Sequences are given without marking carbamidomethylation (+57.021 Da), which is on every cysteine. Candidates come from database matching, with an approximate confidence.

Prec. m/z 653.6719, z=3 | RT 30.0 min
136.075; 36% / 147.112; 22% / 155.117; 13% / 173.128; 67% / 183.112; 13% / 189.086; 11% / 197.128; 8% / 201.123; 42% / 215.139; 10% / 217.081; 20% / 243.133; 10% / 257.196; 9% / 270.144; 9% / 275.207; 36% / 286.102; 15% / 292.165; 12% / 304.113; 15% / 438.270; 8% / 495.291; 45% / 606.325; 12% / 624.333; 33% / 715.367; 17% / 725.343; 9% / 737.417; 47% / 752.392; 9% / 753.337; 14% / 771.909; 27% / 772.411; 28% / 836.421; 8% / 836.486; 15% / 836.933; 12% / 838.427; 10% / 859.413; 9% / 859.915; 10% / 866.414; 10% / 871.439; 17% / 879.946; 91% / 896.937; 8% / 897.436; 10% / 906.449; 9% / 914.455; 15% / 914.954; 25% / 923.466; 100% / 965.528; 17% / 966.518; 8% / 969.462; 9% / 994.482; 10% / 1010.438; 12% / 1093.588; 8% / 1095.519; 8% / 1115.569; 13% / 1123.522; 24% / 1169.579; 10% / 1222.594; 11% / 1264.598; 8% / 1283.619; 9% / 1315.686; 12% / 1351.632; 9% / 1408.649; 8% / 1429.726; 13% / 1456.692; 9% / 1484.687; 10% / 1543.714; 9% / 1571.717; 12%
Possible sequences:
  LSAELDHVQ[Deamidated]EVLEGYKK: 25%
  LASELDHVQ[Deamidated]EVLEGYKK: 5%
Fragment annotation for the first candidate: y16(2+) = 923.466, y15(2+) = 879.946, a2 = 173.128, y6 = 737.417, y4 = 495.291, b2 = 201.123, Imm-Y = 136.075, y2 = 275.207, y5 = 624.333, y16-NH3(2+) = 914.954, b10 = 1123.522, y1 = 147.112, y15-NH3(2+) = 871.439, y8 = 965.528, y7 = 836.486, y16-H2O(2+) = 914.455, b2-H2O = 183.112, y5-H2O = 606.325, int. YK = 292.165, b11 = 1222.594, int. EL = 243.133, b9 = 994.482, int. EL-CO = 215.139, y2-H2O = 257.196, y3 = 438.270

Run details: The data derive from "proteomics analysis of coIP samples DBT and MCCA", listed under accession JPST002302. Source species: Mus musculus. Recorded for this sample: treatment: anti-MCCA antibody pull-down. Proteins were proteolysed with trypsin. Run on Q Exactive, fragmented with HCD.